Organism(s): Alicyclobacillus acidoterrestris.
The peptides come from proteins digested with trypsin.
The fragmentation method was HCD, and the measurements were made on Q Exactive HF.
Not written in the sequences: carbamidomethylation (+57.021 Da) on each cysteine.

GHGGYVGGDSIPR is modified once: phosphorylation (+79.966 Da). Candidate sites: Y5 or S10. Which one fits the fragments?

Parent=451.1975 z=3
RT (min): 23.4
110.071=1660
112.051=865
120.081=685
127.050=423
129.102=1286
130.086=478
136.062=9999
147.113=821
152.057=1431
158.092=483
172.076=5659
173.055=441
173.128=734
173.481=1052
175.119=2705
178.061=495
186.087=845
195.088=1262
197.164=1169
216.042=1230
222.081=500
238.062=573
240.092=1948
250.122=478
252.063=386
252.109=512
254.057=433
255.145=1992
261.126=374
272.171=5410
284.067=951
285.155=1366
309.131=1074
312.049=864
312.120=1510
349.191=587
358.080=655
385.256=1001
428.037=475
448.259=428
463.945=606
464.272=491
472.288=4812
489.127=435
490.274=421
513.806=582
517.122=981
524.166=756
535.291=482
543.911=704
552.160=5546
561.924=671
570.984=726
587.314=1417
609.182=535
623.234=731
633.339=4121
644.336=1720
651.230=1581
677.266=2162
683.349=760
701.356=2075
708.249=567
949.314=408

Y5 fits y4 at 472.288, b5 at 552.160 and y7 at 701.356; the alternative, S10, fails to. The site is Y5, and the peptide is written GHGGY(+79.97)VGGDSIPR.

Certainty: very strong
Marked peaks:
552.160 → b5
272.171 → y2
472.288 → y4
175.119 → y1
701.356 → y7
255.145 → y2-NH3
644.336 → y6
110.071 → immonium H
651.230 → b6
587.314 → y5
285.155 → y5-H2O 2+
195.088 → b2
216.042 → immonium Y(ph)
309.131 → b4
385.256 → y3
683.349 → y7-H2O
524.166 → a5
623.234 → a6
358.080 → int. GGY(+79.97)
708.249 → b7
252.109 → b3
158.092 → y1-NH3
173.055 → int. GD
949.314 → b10-H2O